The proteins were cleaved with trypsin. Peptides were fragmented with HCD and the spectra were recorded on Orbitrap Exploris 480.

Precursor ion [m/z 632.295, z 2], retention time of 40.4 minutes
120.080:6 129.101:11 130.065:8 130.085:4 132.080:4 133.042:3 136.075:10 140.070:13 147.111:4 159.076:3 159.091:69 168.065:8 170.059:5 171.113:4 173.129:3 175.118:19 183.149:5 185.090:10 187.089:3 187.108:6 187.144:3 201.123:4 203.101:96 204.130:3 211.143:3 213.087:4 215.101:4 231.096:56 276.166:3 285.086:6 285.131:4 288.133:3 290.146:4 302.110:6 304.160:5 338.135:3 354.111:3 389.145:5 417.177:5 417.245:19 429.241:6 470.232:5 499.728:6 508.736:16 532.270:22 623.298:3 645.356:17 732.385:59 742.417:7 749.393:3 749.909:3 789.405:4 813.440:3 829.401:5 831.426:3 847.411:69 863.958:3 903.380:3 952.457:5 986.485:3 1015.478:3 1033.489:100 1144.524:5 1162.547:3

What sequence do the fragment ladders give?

The precursor, m/z 632.295 with charge state 2+, has neutral mass 1262.575 Da.

The y ladder begins at 19.018 (water plus a proton) and is read from the C-terminus:
y1 175.118: +156.100 = R
y2 304.160: +129.042 = E
y3 417.245: +113.085 = L/I
y4 532.270: +115.025 = D
y5 645.356: +113.086 = L/I
y6 732.385: +87.029 = S
y7 847.411: +115.026 = D
y8 1033.489: +186.078 = W
Delta mass, final y ion to intact peptide (MH+): 230.09 = a gap that could be E + T, or M + V

In the b series, reading runs from the N-terminus and begins at a proton (1.007):
b2 231.096: +230.089 = a gap that could be E + T
b3 417.177: +186.081 = W

Result: {230.089}WDSLDLER, incomplete where a mass is shown. I and L are not distinguished.

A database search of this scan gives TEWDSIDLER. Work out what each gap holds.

230.089: TE, 230.090 by calculation
Its calculated mass is 1262.578 Da, and the precursor gives 1262.575.

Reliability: secure
Explained peaks: 159.09 imm. W | 173.13 internal SI-28 | 175.12 y_1 | 201.12 internal SI | 203.10 a_2 | 213.09 b_2-18 | 231.10 b_2 | 302.11 internal WD | 304.16 y_2 | 389.15 internal WDS | 417.18 b_3 | 417.25 y_3 | 508.74 y_8-17^2 | 532.27 y_4 | 645.36 y_5 | 732.39 y_6 | 829.40 y_7-18 | 847.41 y_7 | 1015.48 y_8-18 | 1033.49 y_8 | 1144.52 y_9-18